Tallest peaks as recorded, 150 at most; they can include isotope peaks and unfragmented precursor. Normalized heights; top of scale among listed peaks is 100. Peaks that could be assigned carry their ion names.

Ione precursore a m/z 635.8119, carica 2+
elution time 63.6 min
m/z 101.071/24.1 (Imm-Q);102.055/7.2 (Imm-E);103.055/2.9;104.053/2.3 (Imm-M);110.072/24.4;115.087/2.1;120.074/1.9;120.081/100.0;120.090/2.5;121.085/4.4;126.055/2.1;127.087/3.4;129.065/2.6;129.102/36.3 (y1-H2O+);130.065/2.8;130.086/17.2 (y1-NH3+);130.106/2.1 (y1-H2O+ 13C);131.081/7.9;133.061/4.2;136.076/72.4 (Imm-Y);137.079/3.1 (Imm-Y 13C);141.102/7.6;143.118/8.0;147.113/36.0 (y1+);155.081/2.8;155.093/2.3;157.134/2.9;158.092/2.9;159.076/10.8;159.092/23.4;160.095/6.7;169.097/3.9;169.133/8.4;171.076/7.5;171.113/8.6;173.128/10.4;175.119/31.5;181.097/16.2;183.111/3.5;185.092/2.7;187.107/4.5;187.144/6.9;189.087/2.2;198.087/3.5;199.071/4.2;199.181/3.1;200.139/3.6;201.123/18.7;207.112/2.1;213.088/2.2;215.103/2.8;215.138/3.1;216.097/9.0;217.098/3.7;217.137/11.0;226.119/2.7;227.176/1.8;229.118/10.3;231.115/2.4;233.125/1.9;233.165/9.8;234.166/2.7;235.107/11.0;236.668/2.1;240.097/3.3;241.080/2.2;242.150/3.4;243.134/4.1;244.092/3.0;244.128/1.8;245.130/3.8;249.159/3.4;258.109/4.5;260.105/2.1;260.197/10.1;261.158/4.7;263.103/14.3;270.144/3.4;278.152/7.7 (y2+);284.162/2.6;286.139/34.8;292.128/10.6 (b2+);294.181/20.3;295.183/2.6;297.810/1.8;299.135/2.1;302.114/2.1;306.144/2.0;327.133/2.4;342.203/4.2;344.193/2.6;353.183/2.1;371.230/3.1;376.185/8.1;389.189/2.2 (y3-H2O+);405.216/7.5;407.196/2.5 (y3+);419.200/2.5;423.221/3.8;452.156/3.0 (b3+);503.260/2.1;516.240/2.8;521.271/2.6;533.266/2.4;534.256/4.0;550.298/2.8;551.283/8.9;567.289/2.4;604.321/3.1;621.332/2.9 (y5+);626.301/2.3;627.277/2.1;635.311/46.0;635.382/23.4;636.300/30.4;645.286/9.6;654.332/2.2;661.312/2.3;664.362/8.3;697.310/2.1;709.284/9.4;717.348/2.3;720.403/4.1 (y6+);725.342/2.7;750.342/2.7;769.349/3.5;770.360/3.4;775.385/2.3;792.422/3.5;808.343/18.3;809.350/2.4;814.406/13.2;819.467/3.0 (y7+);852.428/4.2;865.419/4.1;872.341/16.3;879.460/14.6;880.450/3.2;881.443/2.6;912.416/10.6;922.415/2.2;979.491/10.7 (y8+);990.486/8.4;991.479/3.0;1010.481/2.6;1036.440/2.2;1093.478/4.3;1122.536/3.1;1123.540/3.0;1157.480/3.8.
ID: YQC[Carbamidomethyl]VVLTEMK [99%]
Modified residues: carbamidomethylation on C3
Elemental formula: C55H91N13O17S2
Theoretical neutral mass: 1269.6097 Da
Precursor error: -0.4 ppm
Intensity explained: 21%
Protein: Ubiquitin-like modifier-activating enzyme 6 (UBA6, A0AVT1)
Residues: 154-163

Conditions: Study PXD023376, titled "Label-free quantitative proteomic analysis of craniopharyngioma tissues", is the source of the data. Taxon: Homo sapiens. Sample details: material: tumor tissue; clinical group: papillary craniopharyngioma. Protein digestion was performed with trypsin. The instrument was Q Exactive Plus, and the fragmentation method was HCD.